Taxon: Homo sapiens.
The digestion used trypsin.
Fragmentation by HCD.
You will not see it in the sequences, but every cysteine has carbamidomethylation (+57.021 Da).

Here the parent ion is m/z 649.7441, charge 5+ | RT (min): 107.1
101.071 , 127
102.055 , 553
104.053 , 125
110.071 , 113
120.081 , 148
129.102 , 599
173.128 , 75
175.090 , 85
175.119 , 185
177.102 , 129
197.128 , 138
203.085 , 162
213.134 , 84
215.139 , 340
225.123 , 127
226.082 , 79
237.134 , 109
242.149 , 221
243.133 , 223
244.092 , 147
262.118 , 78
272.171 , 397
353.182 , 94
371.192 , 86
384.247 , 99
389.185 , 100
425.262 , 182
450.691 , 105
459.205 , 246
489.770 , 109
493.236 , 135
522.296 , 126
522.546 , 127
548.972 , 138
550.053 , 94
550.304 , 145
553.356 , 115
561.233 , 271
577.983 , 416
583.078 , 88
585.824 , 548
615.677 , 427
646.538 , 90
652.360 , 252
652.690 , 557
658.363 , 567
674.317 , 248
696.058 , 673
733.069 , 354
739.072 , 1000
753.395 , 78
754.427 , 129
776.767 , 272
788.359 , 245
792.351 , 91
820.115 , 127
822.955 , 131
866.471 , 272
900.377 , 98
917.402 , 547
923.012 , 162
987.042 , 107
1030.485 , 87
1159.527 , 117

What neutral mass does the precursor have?
Subtract 1.00728 from the m/z and multiply the result by 5: 3243.684 Da.

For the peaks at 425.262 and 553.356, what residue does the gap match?
A difference of 128.094 is observed; it matches lysine (K), residue mass 128.095.

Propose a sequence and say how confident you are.
KMEGDLNEIEIQLSHANRQAAETLKHLR, very strong

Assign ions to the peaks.
101.071 (Imm-Q); 102.055 (Imm-E); 104.053 (Imm-M); 110.071 (Imm-H); 175.119 (y1); 197.128 (internal TL-H2O); 213.134 (y3++); 215.139 (internal TL); 225.123 (internal EI-H2O); 226.082 (internal NE-H2O); 242.149 (internal IQ); 243.133 (internal EI); 244.092 (internal NE); 353.182 (internal EIQ-H2O); 371.192 (internal EIQ); 384.247 (y6++); 389.185 (b3); 425.262 (y3); 450.691 (b8-NH3++); 459.205 (b8++); 548.972 (y14+++); 553.356 (y4); 561.233 (b5); 577.983 (y15+++); 615.677 (y16+++); 658.363 (y17+++); 674.317 (b6); 696.058 (y18+++); 739.072 (y19+++); 754.427 (y13++); 776.767 (y20+++); 788.359 (b7); 822.955 (y14++); 866.471 (y15++); 900.377 (b8-NH3); 917.402 (b8); 923.012 (y16++); 987.042 (y17++); 1030.485 (b9); 1159.527 (b10)